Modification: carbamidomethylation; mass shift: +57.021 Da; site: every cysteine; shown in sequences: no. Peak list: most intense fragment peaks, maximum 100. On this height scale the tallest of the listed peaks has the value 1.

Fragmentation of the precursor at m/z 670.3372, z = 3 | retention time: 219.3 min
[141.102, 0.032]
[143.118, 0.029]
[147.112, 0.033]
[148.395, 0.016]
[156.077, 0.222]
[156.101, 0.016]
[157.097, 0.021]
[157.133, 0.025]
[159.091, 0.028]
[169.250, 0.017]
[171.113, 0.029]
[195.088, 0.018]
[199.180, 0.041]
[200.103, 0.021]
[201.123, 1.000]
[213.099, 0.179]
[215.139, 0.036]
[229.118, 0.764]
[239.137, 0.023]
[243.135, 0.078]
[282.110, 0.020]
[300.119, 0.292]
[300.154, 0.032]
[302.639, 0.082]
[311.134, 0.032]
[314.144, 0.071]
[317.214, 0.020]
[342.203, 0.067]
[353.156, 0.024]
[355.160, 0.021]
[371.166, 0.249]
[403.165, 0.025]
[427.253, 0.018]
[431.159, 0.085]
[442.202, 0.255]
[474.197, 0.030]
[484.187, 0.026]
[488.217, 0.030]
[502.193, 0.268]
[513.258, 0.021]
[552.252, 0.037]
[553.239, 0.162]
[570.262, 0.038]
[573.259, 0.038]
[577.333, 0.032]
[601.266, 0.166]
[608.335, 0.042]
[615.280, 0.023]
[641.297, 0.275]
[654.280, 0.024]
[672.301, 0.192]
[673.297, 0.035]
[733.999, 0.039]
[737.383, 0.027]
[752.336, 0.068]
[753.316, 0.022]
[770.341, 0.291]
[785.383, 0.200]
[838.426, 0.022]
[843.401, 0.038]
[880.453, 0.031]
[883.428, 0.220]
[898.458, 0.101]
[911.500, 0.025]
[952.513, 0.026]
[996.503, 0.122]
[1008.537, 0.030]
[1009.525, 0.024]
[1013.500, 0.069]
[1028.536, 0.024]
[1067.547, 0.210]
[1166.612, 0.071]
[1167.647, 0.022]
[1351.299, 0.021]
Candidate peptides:
* DLLPSDMAVALLEAQAGTGH, 99%
Formula: C86H141N23O30S | Mass error: -1.9 ppm | Share of listed intensity explained: 78% | Cleavages seen: 14 of 19 | Precursor neutral mass: 2007.990 Da
Fragment ions:
m/z 156.077: y1
m/z 213.099: y2
m/z 314.144: y3
m/z 371.166: y4
m/z 442.202: y5
m/z 570.262: y6
m/z 641.297: y7
m/z 770.341: y8
m/z 883.428: y9
m/z 996.503: y10
m/z 1067.547: y11
m/z 1166.612: y12
m/z 229.118: b2
m/z 342.203: b3
m/z 843.401: b8
m/z 1013.500: b10
m/z 195.088: y2-H2O
m/z 353.156: y4-H2O
m/z 552.252: y6-H2O
m/z 553.239: y6-NH3
m/z 752.336: y8-H2O
m/z 753.316: y8-NH3
m/z 201.123: a2
m/z 143.118: internal AV-CO
m/z 171.113: internal AV
m/z 200.103: internal AQ
m/z 215.139: internal LE-CO
m/z 243.135: internal LE
m/z 282.110: internal PSD-H2O
m/z 300.119: internal PSD
m/z 427.253: internal ALLE
m/z 431.159: internal PSDM
m/z 502.193: internal PSDMA
m/z 601.266: internal PSDMAV

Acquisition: Source species: Homo sapiens. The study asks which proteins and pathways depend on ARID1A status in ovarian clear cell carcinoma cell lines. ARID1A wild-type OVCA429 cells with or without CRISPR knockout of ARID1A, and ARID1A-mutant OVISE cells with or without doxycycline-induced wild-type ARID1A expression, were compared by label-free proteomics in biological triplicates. The sample: strain: OVISE; material: cultured cells; genotype: ARID1A mutant with tet-inducible wild-type ARID1A; treatment: doxycycline (ARID1A induction); dose: 1 µg/ml; time: 96 h; medium: RPMI 1640 with 10% fetal calf serum. Frag. method: HCD.